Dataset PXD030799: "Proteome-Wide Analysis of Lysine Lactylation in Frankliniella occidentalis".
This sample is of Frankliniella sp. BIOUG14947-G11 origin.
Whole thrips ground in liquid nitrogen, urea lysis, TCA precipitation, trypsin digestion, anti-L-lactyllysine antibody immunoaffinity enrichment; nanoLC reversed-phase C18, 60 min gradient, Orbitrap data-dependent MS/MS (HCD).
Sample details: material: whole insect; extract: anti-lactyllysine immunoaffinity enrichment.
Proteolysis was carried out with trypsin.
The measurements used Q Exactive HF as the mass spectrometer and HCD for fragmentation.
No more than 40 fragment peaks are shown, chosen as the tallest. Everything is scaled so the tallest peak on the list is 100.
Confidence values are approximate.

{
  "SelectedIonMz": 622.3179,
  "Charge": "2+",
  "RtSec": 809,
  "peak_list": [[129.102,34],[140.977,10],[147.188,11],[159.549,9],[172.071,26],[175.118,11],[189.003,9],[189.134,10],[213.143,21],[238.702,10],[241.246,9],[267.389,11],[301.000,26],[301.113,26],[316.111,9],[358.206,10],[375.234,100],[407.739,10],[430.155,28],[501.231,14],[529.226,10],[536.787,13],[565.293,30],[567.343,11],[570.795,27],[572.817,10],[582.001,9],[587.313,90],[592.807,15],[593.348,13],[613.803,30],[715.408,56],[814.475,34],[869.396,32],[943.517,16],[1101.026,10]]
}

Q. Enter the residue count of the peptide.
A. It contains 10 residues.

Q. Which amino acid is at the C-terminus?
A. Arginine (R).

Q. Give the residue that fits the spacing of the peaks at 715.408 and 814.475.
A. Between the peaks lies a gap of 99.067, matching valine (V), for which the residue mass is 99.068.

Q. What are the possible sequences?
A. NGEEVKPDK(lac)R
Estimated probability: 0.90
Competing matches: none found

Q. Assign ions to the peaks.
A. 375.234 -> y2 | 587.313 -> y4 | 715.408 -> y5 | 814.475 -> y6 | 869.396 -> b8 | 613.803 -> precursor-NH3++ | 565.293 -> y9++ | 430.155 -> b4 | 172.071 -> b2 | 301.113 -> b3 | 943.517 -> y7 | 501.231 -> a5 | 536.787 -> y8++ | 175.118 -> y1 | 529.226 -> b5 | 358.206 -> y5++ | 407.739 -> y6++ | 316.111 -> internal-GEE